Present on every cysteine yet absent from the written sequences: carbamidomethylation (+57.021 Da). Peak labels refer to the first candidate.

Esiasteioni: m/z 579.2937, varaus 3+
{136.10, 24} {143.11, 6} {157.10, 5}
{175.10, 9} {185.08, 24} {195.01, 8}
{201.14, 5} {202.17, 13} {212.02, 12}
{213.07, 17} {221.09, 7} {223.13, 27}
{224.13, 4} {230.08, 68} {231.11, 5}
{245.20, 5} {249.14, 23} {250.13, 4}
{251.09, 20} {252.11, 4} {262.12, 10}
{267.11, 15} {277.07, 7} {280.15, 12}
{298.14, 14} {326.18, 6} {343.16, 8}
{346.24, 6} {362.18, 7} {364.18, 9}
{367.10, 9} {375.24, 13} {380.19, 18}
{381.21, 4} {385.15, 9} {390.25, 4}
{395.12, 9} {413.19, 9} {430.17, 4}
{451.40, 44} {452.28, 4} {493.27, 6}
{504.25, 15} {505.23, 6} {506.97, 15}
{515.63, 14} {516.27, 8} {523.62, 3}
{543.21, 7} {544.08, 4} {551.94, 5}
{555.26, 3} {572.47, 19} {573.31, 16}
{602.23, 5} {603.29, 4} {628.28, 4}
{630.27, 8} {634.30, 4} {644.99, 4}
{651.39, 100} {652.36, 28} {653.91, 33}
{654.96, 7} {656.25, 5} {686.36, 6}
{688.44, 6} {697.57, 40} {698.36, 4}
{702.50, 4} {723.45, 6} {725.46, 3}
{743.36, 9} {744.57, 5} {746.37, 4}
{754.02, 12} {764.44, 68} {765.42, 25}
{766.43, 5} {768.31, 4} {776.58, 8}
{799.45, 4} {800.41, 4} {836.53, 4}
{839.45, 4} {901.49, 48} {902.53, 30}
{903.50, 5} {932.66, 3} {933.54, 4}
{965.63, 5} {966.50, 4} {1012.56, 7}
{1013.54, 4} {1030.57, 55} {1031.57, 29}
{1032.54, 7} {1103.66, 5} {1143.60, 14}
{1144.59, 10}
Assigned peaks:
- y1 +R, 175.10
- y2 +S, 262.12
- y3 +I, 375.24
- y4 +E, 504.25
- y5 +F, 651.39
- y6 +I, 764.44
- y7 +H, 901.49
- y7^2+, 451.40
- y8 +E, 1030.57
- y8^2+, 515.63
- y9 +I, 1143.60
- y9^2+, 572.47
- y10^2+ +Y, 653.91
- y11^2+ +S, 697.57
- y12^2+ +L, 754.02
- b2 +NN[Deamidated], 230.08
- b3 +L, 343.16
- b4 +S, 430.17
- y1-H2O, 157.10
- y5-NH3, 634.30
- y8-H2O, 1012.56
- y8-H2O^2+, 506.97
- b2-H2O, 212.02
- b2-NH3, 213.07
- b4-NH3, 413.19
- a2, 202.17
- imm Y, 136.10
- y4 13C, 505.23
- y5 13C, 652.36
- y6 13C, 765.42
- y7 13C, 902.53
- y8 13C, 1031.57
- y9 13C, 1144.59
Interpretation: NN[Deamidated]LSYIEHIFEISR
Confidence: 50%
Could also be: N[Deamidated]NLSYIEHIFEISR, 40%; DNLSYIEHIFEISR, 5%
Measured neutral mass: 1734.859 Da

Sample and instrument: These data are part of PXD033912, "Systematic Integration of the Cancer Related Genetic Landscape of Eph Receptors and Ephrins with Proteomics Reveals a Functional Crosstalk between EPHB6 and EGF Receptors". Organism: Homo sapiens. Sample details: strain: HEK293 Flp-In T-REx; material: cells; extract: streptavidin pulldown (BioID). Mass spectrometer: Orbitrap Fusion. MS2 resolution: low (0.5 m/z tolerance).